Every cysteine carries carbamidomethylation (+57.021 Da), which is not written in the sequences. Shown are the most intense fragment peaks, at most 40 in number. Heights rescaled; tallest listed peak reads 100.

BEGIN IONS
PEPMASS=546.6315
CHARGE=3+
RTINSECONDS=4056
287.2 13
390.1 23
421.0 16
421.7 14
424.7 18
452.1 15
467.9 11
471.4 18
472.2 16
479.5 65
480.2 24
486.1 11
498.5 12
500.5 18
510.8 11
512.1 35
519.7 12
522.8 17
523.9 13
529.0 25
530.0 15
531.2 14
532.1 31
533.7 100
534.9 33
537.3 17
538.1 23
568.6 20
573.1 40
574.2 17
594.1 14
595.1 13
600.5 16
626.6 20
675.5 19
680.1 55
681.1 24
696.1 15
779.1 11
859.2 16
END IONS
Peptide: LPEAAITYVDLYAAK
Confidence in the match: 90%
Runners-up: nothing close
Modifications: none
Elemental formula: C77H120N16O23
Monoisotopic mass: 1636.8712 Da
Mass error: +0.9 ppm
Share of listed intensity explained: 25%
Bonds covered: 5 of 14
Residues whose order the peaks leave open: L1-I6, T7-V9, A13-K15
Annotated peaks: 452.1 = y4 | 479.5 = b9^2 | 522.8 = y9^2 | 537.3 = b10^2 | 594.1 = b11^2 | 675.5 = b12^2 | 680.1 = y6 | 681.1 = y6 M+1

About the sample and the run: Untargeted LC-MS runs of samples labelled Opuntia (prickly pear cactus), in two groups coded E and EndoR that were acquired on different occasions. Protease for the digest: trypsin. Fragmentation was carried out by CID. Expect fragment mass errors of up to 0.5 m/z.